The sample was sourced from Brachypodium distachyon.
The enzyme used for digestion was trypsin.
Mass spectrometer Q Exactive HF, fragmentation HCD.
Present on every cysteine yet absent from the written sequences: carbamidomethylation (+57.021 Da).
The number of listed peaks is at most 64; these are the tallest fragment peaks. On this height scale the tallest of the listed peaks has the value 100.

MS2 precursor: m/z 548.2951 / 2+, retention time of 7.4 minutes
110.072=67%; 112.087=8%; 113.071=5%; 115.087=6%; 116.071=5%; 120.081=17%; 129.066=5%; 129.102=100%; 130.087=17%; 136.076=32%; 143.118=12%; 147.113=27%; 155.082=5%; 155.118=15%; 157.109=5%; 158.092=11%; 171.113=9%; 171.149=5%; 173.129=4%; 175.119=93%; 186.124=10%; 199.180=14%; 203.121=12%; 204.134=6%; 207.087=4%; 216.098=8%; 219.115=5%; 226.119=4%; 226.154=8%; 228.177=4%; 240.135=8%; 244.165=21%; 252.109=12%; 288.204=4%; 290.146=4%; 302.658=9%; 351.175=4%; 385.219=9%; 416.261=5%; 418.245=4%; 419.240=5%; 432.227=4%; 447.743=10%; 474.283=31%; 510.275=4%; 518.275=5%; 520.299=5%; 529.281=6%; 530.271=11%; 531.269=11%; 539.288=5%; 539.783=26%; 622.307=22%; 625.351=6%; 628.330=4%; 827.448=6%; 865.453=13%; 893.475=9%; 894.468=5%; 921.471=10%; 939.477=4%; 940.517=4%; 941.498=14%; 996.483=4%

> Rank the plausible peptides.
HNVRDWLR, high

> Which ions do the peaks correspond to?
175.12 → y1
288.20 → y2
474.28 → y3
252.11 → b2
351.18 → b3
622.31 → b5
921.47 → b7
157.11 → y1-H2O
158.09 → y1-NH3
827.45 → y6-NH3
940.52 → y7-H2O
941.50 → y7-NH3
893.48 → a7
539.29 → precursor-H2O(2+)
539.78 → precursor-NH3(2+)
110.07 → imm H
112.09 → imm R-NH3

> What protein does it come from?
Uncharacterized protein (LOC100833661, I1GR80), residues 98 to 105; the same sequence is also encoded elsewhere (other genes: 1).

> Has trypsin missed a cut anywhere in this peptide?
Uncut after R4; total 1.

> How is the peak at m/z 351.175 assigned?
The ion observed at m/z 351.175 is b3. It represents the first 3 residues (HNV), charge 1+.